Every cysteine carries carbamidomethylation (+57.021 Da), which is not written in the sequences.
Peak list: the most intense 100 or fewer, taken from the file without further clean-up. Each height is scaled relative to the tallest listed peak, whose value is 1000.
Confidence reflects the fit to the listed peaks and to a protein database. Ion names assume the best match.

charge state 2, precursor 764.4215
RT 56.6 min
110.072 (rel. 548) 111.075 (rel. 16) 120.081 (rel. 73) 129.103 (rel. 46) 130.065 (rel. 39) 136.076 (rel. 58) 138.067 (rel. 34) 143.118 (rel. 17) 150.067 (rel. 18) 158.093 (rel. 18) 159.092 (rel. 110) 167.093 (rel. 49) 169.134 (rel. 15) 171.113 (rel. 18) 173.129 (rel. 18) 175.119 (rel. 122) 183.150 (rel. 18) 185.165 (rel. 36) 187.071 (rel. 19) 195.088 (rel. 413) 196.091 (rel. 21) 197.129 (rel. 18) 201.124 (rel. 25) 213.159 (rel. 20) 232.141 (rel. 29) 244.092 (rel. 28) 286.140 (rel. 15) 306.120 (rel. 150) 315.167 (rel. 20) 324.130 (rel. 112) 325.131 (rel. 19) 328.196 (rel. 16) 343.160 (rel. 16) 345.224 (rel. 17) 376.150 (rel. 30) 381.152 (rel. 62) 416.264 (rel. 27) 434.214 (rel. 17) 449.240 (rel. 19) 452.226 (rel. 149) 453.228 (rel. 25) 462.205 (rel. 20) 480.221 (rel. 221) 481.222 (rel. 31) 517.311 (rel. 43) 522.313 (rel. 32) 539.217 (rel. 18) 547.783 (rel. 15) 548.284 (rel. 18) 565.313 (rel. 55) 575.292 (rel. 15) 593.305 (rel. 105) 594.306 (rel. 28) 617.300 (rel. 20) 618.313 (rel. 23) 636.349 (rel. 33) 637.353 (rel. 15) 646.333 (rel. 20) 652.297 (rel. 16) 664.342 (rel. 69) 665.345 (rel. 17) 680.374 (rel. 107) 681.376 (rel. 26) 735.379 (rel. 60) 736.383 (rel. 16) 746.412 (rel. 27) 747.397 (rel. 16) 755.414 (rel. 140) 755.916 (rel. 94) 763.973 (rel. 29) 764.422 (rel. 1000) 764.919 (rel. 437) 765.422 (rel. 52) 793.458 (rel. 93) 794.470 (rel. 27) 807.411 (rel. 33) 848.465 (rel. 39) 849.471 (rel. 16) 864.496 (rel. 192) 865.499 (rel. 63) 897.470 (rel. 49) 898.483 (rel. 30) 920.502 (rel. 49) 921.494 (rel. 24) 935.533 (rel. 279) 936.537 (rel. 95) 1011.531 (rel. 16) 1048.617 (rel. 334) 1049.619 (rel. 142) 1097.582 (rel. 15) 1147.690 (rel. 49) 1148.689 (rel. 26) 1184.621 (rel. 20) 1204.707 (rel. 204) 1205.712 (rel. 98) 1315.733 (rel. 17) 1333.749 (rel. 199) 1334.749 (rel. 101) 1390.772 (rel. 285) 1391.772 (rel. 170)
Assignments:
m/z 175.119: y1 +R
m/z 232.141: y2 +G
m/z 345.224: y3 +L
m/z 416.264: y4 +A
m/z 517.311: y5 +T
m/z 680.374: y6 +Y
m/z 793.458: y7 +L
m/z 864.496: y8 +A
m/z 935.533: y9 +A
m/z 1048.617: y10 +L
m/z 1147.690: y11 +V
m/z 1204.707: y12 +G
m/z 1333.749: y13 +E
m/z 1390.772: y14 +G
m/z 195.088: b2 +HG
m/z 324.130: b3 +E
m/z 381.152: b4 +G
m/z 480.221: b5 +V
m/z 593.305: b6 +L
m/z 664.342: b7 +A
m/z 735.379: b8 +A
m/z 848.465: b9 +L
m/z 1011.531: b10 +Y
m/z 158.093: y1-NH3
m/z 328.196: y3-NH3
m/z 1315.733: y13-H2O
m/z 306.120: b3-H2O
m/z 575.292: b6-H2O
m/z 646.333: b7-H2O
m/z 547.783: b11-H2O++
m/z 167.093: a2
m/z 452.226: a5
m/z 565.313: a6
m/z 636.349: a7
m/z 755.414: parent-H2O++
m/z 764.422: parent++
m/z 143.118: int(LG-CO)
m/z 171.113: int(LG)
m/z 185.165: int(VL-CO)
m/z 187.071: int(GE)
m/z 213.159: int(VL)
m/z 244.092: int(GEG)
m/z 286.140: int(EGV)
m/z 343.160: int(GEGV)
m/z 449.240: int(ALYT)
m/z 110.072: immonium H
m/z 136.076: immonium Y
m/z 111.075: immonium H isotope
m/z 196.091: b2 isotope
m/z 325.131: b3 isotope
m/z 453.228: a5 isotope
m/z 481.222: b5 isotope
m/z 548.284: b11-H2O++ isotope
m/z 594.306: b6 isotope
m/z 637.353: a7 isotope
m/z 665.345: b7 isotope
m/z 681.376: y6 isotope
m/z 736.383: b8 isotope
m/z 755.916: parent-H2O++ isotope
m/z 764.919: parent++ isotope
m/z 765.422: parent++ 2nd isotope
m/z 849.471: b9 isotope
m/z 865.499: y8 isotope
m/z 936.537: y9 isotope
m/z 1049.619: y10 isotope
m/z 1148.689: y11 isotope
m/z 1205.712: y12 isotope
m/z 1334.749: y13 isotope
m/z 1391.772: y14 isotope
Suggested sequence: HGEGVLAALYTALGR
Match probability: 99%
Mods: none
Matched intensity: 88%
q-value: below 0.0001
From protein: DSBA-like thioredoxin domain-containing protein (FRAAL1861, Q0RPM0)
Neutral mass: 1526.828 Da
Stretches of unproven order: none

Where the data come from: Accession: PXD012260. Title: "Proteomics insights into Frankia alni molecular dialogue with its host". Organism(s): Frankia alni ACN14a. Sample details: strain: ACN14a. Protease used: trypsin. These spectra were measured on Q Exactive.